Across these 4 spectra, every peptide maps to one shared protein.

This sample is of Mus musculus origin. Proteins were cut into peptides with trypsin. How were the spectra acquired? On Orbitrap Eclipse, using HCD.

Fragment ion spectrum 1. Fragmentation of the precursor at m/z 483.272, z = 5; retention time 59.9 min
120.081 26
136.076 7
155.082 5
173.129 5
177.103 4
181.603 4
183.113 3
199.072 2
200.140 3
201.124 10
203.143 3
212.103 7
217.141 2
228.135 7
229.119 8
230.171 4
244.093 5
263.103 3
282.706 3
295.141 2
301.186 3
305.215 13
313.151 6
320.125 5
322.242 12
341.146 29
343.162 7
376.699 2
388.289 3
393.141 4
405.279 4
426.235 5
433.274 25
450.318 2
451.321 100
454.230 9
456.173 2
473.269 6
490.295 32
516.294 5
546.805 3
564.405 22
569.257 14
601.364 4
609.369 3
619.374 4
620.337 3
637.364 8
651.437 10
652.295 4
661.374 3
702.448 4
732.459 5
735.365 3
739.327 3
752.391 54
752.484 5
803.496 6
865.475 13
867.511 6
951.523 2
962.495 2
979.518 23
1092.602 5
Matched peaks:
120.081,immonium F
155.082,int. PG
173.129,int. SL-CO
183.113,int. SL-H2O
200.140,int. LN-CO
201.124,int. SL
212.103,int. PGG
228.135,int. LN
229.119,int. DL
244.093,int. GGE
263.103,int. FD
282.706,y2++
305.215,tag ion
320.125,int. GFD
341.146,int. PGGE
343.162,int. DLN
405.279,a1
433.274,b1
451.321,y1
454.230,int. PGGEI
473.269,b2-NH3
490.295,b2
546.805,y7-NH3++
564.405,y2
569.257,int. PGGEID
609.369,a3
620.337,b3-NH3
637.364,b3
651.437,y3
735.365,b4-NH3
752.391,b4
752.484,y4
865.475,b5
867.511,y5
951.523,a6
962.495,b6-NH3
979.518,b6
1092.602,b7
Interpretation: (+304.21)-QGFDLNIPGGEIDTSLK(+304.21)
Probability: 99%

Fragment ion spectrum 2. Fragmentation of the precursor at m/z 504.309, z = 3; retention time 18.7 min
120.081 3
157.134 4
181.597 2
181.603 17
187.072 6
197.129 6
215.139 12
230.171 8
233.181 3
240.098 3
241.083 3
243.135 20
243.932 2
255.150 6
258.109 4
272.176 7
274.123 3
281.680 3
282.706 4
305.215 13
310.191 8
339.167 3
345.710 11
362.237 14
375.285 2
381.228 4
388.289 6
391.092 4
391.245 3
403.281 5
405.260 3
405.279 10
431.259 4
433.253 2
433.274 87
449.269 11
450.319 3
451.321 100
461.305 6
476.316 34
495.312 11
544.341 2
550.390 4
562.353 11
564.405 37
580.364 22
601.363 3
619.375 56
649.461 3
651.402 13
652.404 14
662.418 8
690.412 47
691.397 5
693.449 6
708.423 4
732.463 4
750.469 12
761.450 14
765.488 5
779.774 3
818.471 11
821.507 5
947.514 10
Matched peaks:
187.072,int. GE
215.139,int. EL-CO
240.098,int. AGE-H2O
243.135,int. EL
258.109,int. AGE
282.706,y2++
305.215,tag ion
362.237,b1
431.259,b2-H2O
449.269,b2
451.321,y1
544.341,b3-H2O
562.353,b3
564.405,y2
601.363,b4-H2O
619.375,b4
662.418,a5
690.412,b5
693.449,y3
732.463,y4-H2O
750.469,y4
761.450,b6
818.471,b7
821.507,y5
947.514,b8
Interpretation: (+304.21)-GSLGAAGELK(+304.21)
Probability: 99%

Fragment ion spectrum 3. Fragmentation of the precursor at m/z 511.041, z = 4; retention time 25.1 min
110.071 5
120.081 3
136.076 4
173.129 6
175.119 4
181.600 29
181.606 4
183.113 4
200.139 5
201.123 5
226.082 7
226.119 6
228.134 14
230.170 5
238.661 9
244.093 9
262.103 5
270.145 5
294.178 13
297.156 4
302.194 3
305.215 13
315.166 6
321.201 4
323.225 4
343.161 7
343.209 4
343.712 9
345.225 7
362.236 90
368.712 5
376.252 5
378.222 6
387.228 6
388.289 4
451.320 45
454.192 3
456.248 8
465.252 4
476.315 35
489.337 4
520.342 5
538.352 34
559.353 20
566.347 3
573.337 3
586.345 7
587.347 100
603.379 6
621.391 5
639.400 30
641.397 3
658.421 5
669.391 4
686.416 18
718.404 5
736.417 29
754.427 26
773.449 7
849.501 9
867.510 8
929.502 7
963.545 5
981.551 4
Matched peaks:
173.129,int. SL-CO
183.113,int. SL-H2O
200.139,int. QV-CO
201.123,int. SL
226.119,int. PQ
228.134,int. QV
244.093,int. SSS-H2O
262.103,int. SSS
297.156,int. QVS-H2O
305.215,tag ion
315.166,int. QVS
343.161,int. NLD
362.236,b1
368.712,y4-H2O++
451.320,y1
456.248,int. LNLD
520.342,y2-H2O
538.352,y2
559.353,a3
587.347,b3
621.391,y3-H2O
639.400,y3
658.421,a4
669.391,b4-NH3
686.416,b4
736.417,y4-H2O
754.427,y4
773.449,b5
849.501,y5-H2O
867.510,y5
929.502,b7-H2O
963.545,y6-H2O
981.551,y6
Interpretation: (+304.21)-GPQVSSSLNLDTSK(+304.21)
Probability: 99%

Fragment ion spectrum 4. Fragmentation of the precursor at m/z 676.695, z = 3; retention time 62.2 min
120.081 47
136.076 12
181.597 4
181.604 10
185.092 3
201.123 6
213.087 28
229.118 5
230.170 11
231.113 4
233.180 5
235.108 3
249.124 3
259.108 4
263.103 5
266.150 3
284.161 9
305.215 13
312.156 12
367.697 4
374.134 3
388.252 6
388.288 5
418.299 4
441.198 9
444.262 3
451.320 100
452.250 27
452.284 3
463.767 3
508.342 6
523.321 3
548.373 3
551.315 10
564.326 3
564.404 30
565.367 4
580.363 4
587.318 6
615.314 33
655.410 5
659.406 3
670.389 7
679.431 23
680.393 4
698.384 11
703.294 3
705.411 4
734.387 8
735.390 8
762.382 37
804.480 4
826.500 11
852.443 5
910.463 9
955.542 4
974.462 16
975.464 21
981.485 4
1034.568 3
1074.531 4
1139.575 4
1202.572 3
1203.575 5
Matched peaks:
120.081,immonium F
136.076,immonium Y
185.092,int. PD-CO
201.123,int. VE-CO
213.087,int. PD
229.118,int. VE
235.108,int. FD-CO
263.103,int. FD
305.215,tag ion
312.156,int. PDV
441.198,int. PDVE
451.320,y1
452.250,b1
551.315,b2-CH4SO
564.404,y2
587.318,a2
615.314,b2
679.431,y3
698.384,y9-H2O++
703.294,int. PDVEFD
734.387,a3
762.382,b3
826.500,y4
910.463,b5-CH4SO
955.542,y5
974.462,b5
1202.572,b7
Interpretation: (+304.21)-M(+15.99)YFPDVEFDIK(+304.21)
Probability: 99%

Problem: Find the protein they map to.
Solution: AHNAK nucleoprotein (Ahnak, E9Q616).